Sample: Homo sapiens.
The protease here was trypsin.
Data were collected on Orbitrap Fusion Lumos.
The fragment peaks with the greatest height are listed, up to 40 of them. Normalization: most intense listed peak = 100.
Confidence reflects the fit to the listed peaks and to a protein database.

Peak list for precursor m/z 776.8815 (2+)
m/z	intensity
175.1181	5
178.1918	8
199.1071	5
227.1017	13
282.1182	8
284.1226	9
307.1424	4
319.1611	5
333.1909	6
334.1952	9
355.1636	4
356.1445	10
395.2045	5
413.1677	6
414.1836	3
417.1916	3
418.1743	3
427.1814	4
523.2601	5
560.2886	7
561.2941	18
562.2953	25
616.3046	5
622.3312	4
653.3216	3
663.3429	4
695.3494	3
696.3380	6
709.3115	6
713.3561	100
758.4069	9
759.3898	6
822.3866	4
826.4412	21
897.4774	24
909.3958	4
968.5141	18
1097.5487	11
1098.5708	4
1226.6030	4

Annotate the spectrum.
175.1181 [y(1)+] | 616.3046 [y(5)+] | 713.3561 [y(6)+] | 826.4412 [y(7)+] | 897.4774 [y(8)+] | 968.5141 [y(9)+] | 1097.5487 [y(10)+] | 1226.6030 [y(11)+] | 695.3494 [y(6)-H2O+] | 653.3216 [y(12)-H2O++] | 709.3115 [b(8)-H2O+] | 199.1071 [int(PE-CO)] | 227.1017 [int(PE)] | 284.1226 [int(GPE)] | 355.1636 [int(PEQ)] | 356.1445 [int(PEE)] | 413.1677 [int(GPEE)] | 427.1814 [int(PEEA)]

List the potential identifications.
TAGPEEAALPPEQSR (0.99)

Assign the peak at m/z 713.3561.
At m/z 713.3561: y(6)+, corresponding to the last 6 residues (PPEQSR), charge 1+.

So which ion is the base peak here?
m/z 713.3561 = y(6)+; the last 6 residues (PPEQSR), charge 1+.